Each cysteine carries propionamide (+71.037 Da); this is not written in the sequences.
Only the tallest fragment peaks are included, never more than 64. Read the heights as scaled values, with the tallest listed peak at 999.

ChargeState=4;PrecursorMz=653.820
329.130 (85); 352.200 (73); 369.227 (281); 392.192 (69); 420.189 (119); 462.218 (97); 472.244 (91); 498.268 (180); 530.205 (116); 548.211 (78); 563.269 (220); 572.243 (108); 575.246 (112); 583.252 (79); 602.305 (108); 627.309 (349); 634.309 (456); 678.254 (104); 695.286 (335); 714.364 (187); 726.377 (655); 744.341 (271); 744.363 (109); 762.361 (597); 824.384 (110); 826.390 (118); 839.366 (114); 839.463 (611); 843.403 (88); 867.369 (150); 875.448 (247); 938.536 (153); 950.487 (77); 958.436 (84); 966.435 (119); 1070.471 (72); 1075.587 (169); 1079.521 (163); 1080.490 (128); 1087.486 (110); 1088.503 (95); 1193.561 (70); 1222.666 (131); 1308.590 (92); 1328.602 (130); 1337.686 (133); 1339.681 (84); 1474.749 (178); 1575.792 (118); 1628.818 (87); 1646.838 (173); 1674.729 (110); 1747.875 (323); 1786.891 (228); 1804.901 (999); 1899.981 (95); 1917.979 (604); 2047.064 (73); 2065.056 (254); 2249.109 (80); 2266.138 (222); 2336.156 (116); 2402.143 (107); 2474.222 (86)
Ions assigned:
b_3-H2O	329.130
y_3-NH3	352.200
y_3	369.227
int. ASNF	420.189
y_4	498.268
b_5-H2O	530.205
b_5	548.211
y_16+++	602.305
y_5	627.309
b_6-NH3	678.254
b_6	695.286
y_6	726.377
y_7	839.463
y_8	938.536
y_17-H2O++	950.487
b_9	966.435
y_9	1075.587
y_10	1222.666
y_11	1337.686
y_12	1474.749
y_13	1575.792
y_14-H2O	1628.818
y_14	1646.838
b_15	1674.729
y_15	1747.875
y_16-H2O	1786.891
y_16	1804.901
y_17-H2O	1899.981
y_17	1917.979
y_18-H2O	2047.064
y_18	2065.056
y_20-NH3	2249.109
y_20	2266.138
Potential peptides:
#1 CTASNFLGTATHDFHVIVEEPPR [99%]
Mods: only the fixed ones
Calculated mass: 2611.2489 Da
Cleavages seen: 17 of 22
Protein: Neural cell adhesion molecule L1-like protein (CHL1, O00533)
Protein's organism: Homo sapiens
Order not fixed by the main ion series: C1-A3, S4-N5, P21-R23

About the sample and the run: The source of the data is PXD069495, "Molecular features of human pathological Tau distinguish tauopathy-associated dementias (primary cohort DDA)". Species of origin: Homo sapiens. Sample conditions: material: cerebral cortex; clinical group: chronic traumatic encephalopathy; extract: sarkosyl-insoluble fraction. The proteins had been digested by trypsin. The mass spectrometer was timsTOF Pro.